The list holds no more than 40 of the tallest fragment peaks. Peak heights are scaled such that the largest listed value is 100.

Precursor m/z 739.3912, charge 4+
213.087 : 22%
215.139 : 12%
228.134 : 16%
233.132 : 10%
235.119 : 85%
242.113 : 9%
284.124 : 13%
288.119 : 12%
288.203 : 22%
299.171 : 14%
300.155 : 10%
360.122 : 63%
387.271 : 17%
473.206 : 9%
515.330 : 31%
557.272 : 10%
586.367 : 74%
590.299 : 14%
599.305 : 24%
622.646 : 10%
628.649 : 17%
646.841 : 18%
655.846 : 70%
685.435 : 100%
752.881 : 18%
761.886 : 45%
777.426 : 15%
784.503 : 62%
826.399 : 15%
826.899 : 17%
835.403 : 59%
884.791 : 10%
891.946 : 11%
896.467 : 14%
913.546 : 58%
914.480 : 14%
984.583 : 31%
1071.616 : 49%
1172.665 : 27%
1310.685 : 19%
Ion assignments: y2+ +IR at 288.20, y3+ +V at 387.27, y4+ +Q at 515.33, y5+ +A at 586.37, y6+ +V at 685.44, y7+ +V at 784.50, y8+ +E at 913.55, y9+ +A at 984.58, y10+ +S at 1071.62, y11+ +T at 1172.67, b2+ +HP at 235.12, b7+ at 777.43, b8+ +H at 914.48, b11++ +PDA at 599.31, b12+ +L at 1310.69, b12++ at 655.85, b14++ +PD at 761.89, b15++ +M[+15.9949] at 835.40, b15+++ at 557.27, b16++ +I at 891.95, b17+++ +T at 628.65, b8-H2O+ at 896.47, b11-H2O++ at 590.30, b12-H2O++ at 646.84, b14-H2O++ at 752.88, b15-H2O++ at 826.40, int. PD at 213.09, int. IT at 215.14, int. QV at 228.13, int. PDA at 284.12, int. SAE at 288.12, int. VAQ at 299.17, int. DAL at 300.16, int. PDM[+15.9949] at 360.12, int. LPDM[+15.9949] at 473.21, b15-H2O++ M+1 at 826.90
Proposed peptide: HPTQLSLHPDALPDM[+15.9949]ITSAEVVAQVIR 0.99
Modified residues: oxidation on M15
Chemical formula: C129H212N36O41S
Mass error: +0.9 ppm
Intensity explained: 97%
Backbone bonds with an ion: 17 of 26
Source protein: Histidine ammonia-lyase (hutH, B6ERX8)
Taxon: Aliivibrio salmonicida
Neutral mass: 2953.536 Da
Order taken from the database: H1-P2, T3-L7, P9-A11, P13-D14, I26-R27

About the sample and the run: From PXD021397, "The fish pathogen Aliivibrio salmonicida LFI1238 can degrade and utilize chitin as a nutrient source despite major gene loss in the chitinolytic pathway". Sample from Aliivibrio salmonicida LFI1238. The sample: strain: LFI1238; medium: minimal medium with 1% beta-chitin as sole carbon source; time: mid-exponential phase. Protease: trypsin. Fragmentation was carried out by HCD, with Q Exactive as the instrument.